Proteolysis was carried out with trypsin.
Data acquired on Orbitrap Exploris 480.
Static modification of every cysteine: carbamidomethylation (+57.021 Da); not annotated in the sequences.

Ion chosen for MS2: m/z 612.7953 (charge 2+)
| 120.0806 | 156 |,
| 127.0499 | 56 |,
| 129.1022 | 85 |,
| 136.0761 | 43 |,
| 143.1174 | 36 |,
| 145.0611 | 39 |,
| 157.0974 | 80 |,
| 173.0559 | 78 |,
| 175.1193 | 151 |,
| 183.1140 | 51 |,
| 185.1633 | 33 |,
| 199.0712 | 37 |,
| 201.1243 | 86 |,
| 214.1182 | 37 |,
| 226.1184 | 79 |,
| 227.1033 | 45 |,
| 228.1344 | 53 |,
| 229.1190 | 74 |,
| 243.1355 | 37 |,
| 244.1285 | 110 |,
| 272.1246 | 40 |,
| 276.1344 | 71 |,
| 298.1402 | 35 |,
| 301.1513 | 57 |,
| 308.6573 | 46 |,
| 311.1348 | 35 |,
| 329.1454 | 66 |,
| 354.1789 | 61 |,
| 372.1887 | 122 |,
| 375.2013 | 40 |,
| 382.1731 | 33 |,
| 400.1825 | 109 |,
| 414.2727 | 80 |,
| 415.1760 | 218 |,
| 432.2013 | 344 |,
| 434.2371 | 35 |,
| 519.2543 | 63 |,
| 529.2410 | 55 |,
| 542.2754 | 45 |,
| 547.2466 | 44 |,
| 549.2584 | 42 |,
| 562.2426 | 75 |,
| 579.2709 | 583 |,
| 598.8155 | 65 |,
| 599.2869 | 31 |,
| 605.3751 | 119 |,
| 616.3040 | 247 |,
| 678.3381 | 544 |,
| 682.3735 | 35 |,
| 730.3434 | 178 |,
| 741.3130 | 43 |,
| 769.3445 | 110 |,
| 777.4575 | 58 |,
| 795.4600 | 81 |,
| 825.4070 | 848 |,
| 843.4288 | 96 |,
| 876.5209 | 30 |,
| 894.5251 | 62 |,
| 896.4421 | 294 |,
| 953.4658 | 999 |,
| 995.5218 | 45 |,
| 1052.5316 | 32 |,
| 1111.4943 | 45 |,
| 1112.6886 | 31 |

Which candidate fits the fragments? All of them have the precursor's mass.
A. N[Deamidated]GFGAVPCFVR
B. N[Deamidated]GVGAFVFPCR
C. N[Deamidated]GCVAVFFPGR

It's B: N[Deamidated]GVGAFVFPCR. The b and y ion matches total 5 for A, 13 for B and 3 for C.

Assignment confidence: 99%
What each peak is: 175.1193 -> y1; 432.2013 -> y3; 579.2709 -> y4; 678.3381 -> y5; 825.4070 -> y6; 896.4421 -> y7; 953.4658 -> y8; 1052.5316 -> y9; 173.0559 -> b2; 272.1246 -> b3; 329.1454 -> b4; 400.1825 -> b5; 547.2466 -> b6; 415.1760 -> y3-NH3; 562.2426 -> y4-NH3; 311.1348 -> b4-H2O; 382.1731 -> b5-H2O; 529.2410 -> b6-H2O; 145.0611 -> a2; 244.1285 -> a3; 301.1513 -> a4; 372.1887 -> a5; 519.2543 -> a6; 129.1022 -> internal GV-CO; 157.0974 -> internal GV; 214.1182 -> internal GVG; 228.1344 -> internal VGA; 276.1344 -> internal GAF; 375.2013 -> internal VGAF; 120.0806 -> F immonium